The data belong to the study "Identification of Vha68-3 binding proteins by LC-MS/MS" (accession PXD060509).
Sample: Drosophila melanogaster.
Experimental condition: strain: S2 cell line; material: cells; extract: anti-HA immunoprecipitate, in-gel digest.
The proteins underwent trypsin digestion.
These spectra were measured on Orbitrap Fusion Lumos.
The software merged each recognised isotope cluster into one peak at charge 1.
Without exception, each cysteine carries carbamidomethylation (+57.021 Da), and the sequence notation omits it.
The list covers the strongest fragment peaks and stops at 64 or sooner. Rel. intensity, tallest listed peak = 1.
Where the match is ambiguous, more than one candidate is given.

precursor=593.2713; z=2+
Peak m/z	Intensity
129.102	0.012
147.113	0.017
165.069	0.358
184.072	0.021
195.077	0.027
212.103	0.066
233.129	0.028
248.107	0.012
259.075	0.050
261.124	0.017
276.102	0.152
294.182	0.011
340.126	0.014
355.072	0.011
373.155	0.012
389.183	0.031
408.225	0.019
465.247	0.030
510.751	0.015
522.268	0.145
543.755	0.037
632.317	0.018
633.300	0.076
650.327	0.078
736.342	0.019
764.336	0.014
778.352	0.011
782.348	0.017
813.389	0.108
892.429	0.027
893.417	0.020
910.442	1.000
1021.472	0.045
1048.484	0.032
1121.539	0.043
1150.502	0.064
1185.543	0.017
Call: M[Oxidation]QPYQGGGGFK
Probability: 99%
Chemical formula: C52H76N14O16S | Monoisotopic mass: 1184.5284 Da | Mass error: -0.3 ppm | Matched intensity: 73% | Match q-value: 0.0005 | Neutral mass: 1184.528 Da
Peak annotations:
- y9, 910.44
- b2, 276.10
- y6, 522.27
- y8, 813.39
- y7, 650.33
- y7-17, 633.30
- b2-64, 212.10
- b2-17, 259.08
- y10-17, 1021.47
- internal QPY, 389.18
- y5, 465.25
- y5(2+), 233.13
- y9-17, 893.42
- y4, 408.23
- y1, 147.11
- precursor, 1185.54
- internal PY, 261.12
- y1-18, 129.10
- b3, 373.16
- a2, 248.11
- y2, 294.18